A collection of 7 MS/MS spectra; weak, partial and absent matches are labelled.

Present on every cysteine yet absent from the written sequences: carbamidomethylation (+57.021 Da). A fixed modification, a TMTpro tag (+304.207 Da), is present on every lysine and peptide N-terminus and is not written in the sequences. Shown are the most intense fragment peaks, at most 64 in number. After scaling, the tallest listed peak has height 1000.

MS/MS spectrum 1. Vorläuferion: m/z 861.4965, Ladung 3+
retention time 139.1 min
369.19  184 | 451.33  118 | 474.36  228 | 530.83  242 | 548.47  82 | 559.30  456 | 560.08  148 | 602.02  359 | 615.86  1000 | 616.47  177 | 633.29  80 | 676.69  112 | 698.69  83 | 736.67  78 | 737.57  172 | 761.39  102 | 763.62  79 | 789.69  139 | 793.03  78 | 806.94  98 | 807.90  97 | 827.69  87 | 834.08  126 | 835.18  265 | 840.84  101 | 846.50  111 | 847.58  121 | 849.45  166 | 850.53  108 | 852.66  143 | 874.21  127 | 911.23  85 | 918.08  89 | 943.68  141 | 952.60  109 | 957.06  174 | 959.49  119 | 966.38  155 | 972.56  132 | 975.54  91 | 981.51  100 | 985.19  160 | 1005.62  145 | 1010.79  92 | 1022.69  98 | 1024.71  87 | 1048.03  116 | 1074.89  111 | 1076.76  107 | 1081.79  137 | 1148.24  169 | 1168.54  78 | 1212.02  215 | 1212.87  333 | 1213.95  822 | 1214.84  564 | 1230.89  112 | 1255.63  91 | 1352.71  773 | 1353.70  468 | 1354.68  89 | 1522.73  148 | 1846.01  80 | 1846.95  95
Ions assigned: {"369.19": "b1++", "474.36": "b3++", "530.83": "b4++", "559.30": "b5++", "615.86": "b6++", "633.29": "y5", "676.69": "y11++", "737.57": "b1", "761.39": "y6", "789.69": "b9++", "975.54": "b12++", "1005.62": "y8", "1074.89": "b14-H2O++", "1148.24": "b15++", "1168.54": "y9", "1212.87": "b6-H2O", "1213.95": "b6-NH3", "1214.84": "b6-NH3 isotope", "1230.89": "b6", "1255.63": "y10", "1352.71": "y11", "1353.70": "y11 isotope", "1522.73": "y13", "1846.01": "y16", "1846.95": "y16 isotope"}
Leading candidate: KPLLGLPSYMLQSEELR
Reliability: 99%

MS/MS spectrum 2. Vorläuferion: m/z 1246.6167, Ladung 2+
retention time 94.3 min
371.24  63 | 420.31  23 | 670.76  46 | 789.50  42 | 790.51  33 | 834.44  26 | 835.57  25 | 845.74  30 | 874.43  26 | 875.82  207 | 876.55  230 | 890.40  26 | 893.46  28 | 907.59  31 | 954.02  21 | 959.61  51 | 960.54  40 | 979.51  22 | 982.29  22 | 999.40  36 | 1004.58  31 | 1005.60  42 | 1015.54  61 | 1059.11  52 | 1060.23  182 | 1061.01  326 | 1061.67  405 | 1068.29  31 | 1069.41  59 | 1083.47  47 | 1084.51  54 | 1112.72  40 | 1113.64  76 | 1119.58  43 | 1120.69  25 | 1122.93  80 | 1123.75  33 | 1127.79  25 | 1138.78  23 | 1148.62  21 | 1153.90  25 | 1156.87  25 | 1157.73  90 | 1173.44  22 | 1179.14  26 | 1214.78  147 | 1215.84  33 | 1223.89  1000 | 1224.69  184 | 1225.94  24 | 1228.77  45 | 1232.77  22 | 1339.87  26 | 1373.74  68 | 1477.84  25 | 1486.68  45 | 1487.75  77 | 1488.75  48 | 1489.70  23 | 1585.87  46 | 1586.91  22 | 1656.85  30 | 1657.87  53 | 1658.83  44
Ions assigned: {"890.40": "b6-NH3", "907.59": "b6", "1004.58": "b7", "1015.54": "y9", "1119.58": "b8", "1120.69": "b8 isotope", "1214.78": "b9-H2O", "1232.77": "b9", "1373.74": "y13", "1477.84": "b12", "1585.87": "y15", "1586.91": "y15 isotope", "1657.87": "b14-H2O"}
Leading candidate: SLSNSNPDISGTPTSPDDEVR
Reliability: 90%

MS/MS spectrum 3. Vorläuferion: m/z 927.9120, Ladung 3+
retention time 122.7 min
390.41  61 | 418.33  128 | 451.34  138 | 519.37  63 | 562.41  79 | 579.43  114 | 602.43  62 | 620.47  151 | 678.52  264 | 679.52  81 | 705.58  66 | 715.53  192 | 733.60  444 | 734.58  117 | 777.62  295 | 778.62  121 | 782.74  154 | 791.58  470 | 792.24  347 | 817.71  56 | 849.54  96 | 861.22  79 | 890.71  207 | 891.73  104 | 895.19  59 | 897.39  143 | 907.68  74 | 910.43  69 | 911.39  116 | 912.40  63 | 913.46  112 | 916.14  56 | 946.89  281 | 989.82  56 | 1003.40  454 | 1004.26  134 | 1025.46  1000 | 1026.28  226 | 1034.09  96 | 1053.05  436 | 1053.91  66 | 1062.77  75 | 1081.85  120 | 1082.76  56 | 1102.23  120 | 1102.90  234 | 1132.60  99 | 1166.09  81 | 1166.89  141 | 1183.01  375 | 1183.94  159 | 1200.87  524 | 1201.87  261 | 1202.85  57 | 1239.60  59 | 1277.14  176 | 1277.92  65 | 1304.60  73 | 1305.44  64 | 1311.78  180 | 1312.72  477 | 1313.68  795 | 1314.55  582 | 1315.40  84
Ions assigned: {"390.41": "a1", "418.33": "b1", "451.34": "y1", "519.37": "b2", "562.41": "y2-NH3", "579.43": "y2", "602.43": "b3-H2O", "620.47": "b3", "678.52": "y3", "679.52": "y3 isotope", "705.58": "a4", "715.53": "b4-H2O", "733.60": "b4", "734.58": "b4 isotope", "777.62": "y4", "778.62": "y4 isotope", "782.74": "b9-H2O++", "791.58": "b9++", "890.71": "y5", "891.73": "y5 isotope", "897.39": "b11++", "911.39": "y11++", "946.89": "b12++", "989.82": "y6", "1003.40": "b13++", "1025.46": "y13++", "1053.05": "b14++", "1062.77": "b7", "1081.85": "y14++", "1102.23": "b15++", "1132.60": "y15++", "1183.01": "y16++", "1200.87": "y8", "1201.87": "y8 isotope"}
Leading candidate: ITTIPMTSKPNVIVVQK
Reliability: 99%

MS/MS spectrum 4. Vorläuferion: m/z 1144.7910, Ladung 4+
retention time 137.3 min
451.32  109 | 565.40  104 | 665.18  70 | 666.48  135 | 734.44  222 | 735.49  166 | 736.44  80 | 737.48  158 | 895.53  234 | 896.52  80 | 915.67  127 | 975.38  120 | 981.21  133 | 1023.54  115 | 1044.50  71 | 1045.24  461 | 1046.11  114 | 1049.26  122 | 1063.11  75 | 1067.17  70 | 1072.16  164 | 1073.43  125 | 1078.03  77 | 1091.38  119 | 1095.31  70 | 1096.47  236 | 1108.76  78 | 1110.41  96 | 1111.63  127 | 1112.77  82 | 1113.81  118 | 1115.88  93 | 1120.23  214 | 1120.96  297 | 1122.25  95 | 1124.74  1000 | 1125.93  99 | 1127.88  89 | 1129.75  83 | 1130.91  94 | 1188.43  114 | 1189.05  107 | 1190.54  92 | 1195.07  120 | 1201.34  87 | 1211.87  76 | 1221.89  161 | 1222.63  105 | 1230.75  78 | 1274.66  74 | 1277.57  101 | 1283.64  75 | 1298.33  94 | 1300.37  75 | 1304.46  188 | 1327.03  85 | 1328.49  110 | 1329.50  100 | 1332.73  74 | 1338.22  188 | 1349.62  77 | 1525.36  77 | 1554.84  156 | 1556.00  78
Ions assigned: {"451.32": "y1", "565.40": "y2", "666.48": "y3", "737.48": "y4", "895.53": "y6", "896.52": "y6 isotope", "1023.54": "b7", "1110.41": "b8", "1129.75": "b19-H2O++", "1195.07": "b20++", "1230.75": "b21++", "1328.49": "b10", "1329.50": "b10 isotope", "1525.36": "b26++"}
Leading candidate: SQSEESASAFSADDLMSIDLAEQM(ox)ANDSDDSISAATNK
Reliability: 80%
Alternative assignments: SQSEESASAFSADDLM(ox)SIDLAEQMANDSDDSISAATNK - 5%

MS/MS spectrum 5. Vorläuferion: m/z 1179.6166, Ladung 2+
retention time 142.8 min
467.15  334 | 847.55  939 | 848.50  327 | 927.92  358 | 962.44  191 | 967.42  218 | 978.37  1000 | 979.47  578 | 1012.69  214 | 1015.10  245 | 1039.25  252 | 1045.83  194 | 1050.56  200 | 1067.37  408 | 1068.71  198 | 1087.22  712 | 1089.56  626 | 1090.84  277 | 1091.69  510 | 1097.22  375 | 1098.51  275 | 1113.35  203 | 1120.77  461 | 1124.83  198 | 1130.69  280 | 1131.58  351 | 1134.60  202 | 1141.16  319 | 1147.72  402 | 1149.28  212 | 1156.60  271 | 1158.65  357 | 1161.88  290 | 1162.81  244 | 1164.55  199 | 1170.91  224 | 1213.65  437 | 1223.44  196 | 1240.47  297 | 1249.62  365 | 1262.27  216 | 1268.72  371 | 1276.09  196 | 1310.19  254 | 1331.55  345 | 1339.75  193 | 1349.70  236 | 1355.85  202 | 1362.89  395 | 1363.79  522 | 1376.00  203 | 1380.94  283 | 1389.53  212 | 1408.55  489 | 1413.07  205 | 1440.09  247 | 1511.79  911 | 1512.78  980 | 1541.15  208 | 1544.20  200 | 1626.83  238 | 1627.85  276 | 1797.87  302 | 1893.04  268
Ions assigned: {"467.15": "y3", "847.55": "b6", "848.50": "b6 isotope", "978.37": "y8", "979.47": "y8 isotope", "1067.37": "b8", "1091.69": "y9", "1170.91": "parent-H2O++", "1249.62": "b10-H2O", "1380.94": "b11", "1511.79": "y13", "1512.78": "y13 isotope", "1626.83": "y14", "1627.85": "y14 isotope"}
Leading candidate: GSLGIDYGLSLPLGEDYER
Reliability: 90%

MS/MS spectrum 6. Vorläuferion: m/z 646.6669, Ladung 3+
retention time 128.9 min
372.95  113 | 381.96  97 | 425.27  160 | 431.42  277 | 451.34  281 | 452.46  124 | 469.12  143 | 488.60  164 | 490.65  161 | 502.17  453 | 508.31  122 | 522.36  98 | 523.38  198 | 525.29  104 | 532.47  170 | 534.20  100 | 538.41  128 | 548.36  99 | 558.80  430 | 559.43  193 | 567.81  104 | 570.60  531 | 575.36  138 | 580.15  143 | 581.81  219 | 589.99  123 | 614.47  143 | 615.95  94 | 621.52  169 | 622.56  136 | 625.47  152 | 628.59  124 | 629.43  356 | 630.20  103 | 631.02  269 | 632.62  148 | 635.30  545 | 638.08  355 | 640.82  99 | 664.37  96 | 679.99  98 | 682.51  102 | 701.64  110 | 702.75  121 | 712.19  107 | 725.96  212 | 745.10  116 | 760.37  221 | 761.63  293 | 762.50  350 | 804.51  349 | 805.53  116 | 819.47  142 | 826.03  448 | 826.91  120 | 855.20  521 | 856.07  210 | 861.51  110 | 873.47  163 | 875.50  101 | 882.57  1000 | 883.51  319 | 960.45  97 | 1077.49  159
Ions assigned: {"532.47": "b7++", "558.80": "b8-H2O++", "567.81": "b8++", "575.36": "y5", "621.52": "a3", "625.47": "b9++", "682.51": "b10++", "725.96": "b11++", "762.50": "b4", "804.51": "y7", "805.53": "y7 isotope", "826.03": "b13++", "861.51": "b5", "875.50": "y8", "882.57": "b14++", "1077.49": "y10"}
Leading candidate: AWSLVDSADNSEAIR
Reliability: 90%

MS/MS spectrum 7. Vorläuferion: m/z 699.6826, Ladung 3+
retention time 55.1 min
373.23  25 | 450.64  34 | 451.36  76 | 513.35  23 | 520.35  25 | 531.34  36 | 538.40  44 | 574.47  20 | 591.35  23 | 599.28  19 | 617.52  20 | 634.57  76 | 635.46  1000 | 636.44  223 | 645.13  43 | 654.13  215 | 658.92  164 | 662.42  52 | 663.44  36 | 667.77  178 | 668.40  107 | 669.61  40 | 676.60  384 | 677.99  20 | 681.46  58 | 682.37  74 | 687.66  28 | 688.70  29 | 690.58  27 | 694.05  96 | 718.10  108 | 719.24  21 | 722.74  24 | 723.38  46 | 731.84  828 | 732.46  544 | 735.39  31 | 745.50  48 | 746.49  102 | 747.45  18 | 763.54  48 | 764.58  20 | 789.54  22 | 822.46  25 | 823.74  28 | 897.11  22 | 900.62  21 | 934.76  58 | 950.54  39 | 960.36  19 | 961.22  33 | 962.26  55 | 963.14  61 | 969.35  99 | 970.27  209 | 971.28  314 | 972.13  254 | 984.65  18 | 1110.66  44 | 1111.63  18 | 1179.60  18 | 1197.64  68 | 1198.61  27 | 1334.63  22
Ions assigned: {"451.36": "y1", "538.40": "y2", "591.35": "b3", "635.46": "y3", "636.44": "y3 isotope", "658.92": "b9-H2O++", "662.42": "b4", "667.77": "b9++", "694.05": "parent-H2O+++", "718.10": "y9++", "731.84": "b10++", "746.49": "y4-NH3", "747.45": "y4-NH3 isotope", "763.54": "y4", "764.58": "y4 isotope", "789.54": "y11++", "822.46": "b5", "900.62": "y5", "950.54": "b6", "1110.66": "b7", "1111.63": "b7 isotope", "1197.64": "b8", "1198.61": "b8 isotope", "1334.63": "b9"}
Leading candidate: SQAACQCSHQPSK
Reliability: 99%

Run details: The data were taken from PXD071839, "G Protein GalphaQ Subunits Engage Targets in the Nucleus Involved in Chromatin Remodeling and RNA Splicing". Origin (species): Homo sapiens. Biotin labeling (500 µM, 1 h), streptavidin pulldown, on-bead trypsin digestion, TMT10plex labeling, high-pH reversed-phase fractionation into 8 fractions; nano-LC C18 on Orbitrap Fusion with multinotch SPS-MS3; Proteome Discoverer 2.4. The protease used was trypsin. Fragment spectra were generated by CID and measured on Orbitrap Fusion. Fragment tolerance: 0.5 m/z.